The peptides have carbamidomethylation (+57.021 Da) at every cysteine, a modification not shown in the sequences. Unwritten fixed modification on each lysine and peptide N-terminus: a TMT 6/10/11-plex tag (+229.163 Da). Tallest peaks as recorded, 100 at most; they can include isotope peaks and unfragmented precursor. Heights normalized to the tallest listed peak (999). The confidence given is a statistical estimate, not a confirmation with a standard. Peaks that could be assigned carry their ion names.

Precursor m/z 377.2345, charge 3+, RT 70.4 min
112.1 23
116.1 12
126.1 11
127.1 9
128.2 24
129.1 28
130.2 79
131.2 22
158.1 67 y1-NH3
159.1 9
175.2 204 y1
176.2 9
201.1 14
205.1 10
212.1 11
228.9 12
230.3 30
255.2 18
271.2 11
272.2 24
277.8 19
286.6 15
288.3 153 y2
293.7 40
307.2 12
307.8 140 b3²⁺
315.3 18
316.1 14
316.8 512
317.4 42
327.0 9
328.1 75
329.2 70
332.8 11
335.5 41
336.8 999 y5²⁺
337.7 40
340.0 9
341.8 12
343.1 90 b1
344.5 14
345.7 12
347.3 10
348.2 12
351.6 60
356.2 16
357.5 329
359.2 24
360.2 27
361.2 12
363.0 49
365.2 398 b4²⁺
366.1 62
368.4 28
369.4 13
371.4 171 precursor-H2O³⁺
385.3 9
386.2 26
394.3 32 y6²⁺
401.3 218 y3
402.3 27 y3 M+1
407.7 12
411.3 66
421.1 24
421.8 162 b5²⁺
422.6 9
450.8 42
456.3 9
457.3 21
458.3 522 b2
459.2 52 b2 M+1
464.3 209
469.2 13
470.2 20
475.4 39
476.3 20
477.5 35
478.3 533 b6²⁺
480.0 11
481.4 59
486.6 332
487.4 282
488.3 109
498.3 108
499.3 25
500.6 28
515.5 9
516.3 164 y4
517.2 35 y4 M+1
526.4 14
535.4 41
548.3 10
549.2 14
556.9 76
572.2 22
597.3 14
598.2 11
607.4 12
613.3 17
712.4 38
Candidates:
* LDRDLIR - possible
* LDRDLLR - possible
Measured neutral mass: 1128.682 Da

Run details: Organism(s): Paratrimastix pyriformis. Differential centrifugation fractions (9 pellets plus cytosol); SP3 trypsin digestion; TMT10plex labelling; pooled and high-pH reversed-phase fractionated into 8 fractions; nanoLC on 50 cm EASY-Spray column, Orbitrap Fusion SPS-MS3. Sample details: material: cells; tmt channels: differential centrifugation subcellular fractions (LOPIT). Digest: trypsin. MS/MS on Orbitrap Fusion, fragmentation by CID. Fragment tolerance: 0.5 m/z.